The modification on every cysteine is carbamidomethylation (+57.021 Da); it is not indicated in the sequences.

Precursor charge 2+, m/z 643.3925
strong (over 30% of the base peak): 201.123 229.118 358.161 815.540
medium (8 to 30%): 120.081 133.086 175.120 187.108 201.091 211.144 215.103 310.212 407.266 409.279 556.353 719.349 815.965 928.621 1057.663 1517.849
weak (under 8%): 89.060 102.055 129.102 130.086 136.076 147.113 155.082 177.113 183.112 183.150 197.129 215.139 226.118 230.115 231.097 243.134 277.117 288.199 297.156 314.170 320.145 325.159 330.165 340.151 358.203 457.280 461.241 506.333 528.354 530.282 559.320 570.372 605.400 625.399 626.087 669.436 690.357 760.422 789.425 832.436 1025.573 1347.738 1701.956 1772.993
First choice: DLEIPLVVFLK
Confidence: 99%
Close rivals: none in contention
Mods: none; Formula: C63H104N12O16; Calculated monoisotopic mass: 1284.7693 Da; Bonds covered: 7 of 10; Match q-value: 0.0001; Order not fixed by the main ion series: D1-L2, P5-L6, F9-L10
Explained peaks: 815.540 y7, 201.123 a2, 358.161 b3, 229.118 b2, 310.212 internal PLV, 409.279 internal PLVV, 1057.663 y9, 556.353 internal PLVVF, 407.266 y3, 928.621 y8, 120.081 imm. F, 211.144 internal IP, 506.333 y4, 183.150 internal IP-CO, 147.113 y1, 243.134 internal LE, 102.055 imm. E, 669.436 internal PLVVFL, 215.139 internal LE-CO, 129.102 y1-H2O, 605.400 y5, 330.165 a3, 340.151 b3-H2O, 130.086 y1-NH3

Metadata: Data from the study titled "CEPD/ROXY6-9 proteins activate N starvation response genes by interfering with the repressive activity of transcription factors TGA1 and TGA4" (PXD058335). The specimen is from Arabidopsis thaliana. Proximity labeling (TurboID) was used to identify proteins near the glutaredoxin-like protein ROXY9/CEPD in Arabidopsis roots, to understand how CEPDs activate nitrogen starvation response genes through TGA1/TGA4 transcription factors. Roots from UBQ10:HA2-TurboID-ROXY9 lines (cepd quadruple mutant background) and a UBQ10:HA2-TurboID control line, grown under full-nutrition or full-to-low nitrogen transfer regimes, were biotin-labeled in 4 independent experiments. Protein digestion was performed with trypsin. These spectra were measured on Q Exactive HF. The peak lists were processed by MaxQuant, which moves fragments of known charge to their 1+ m/z.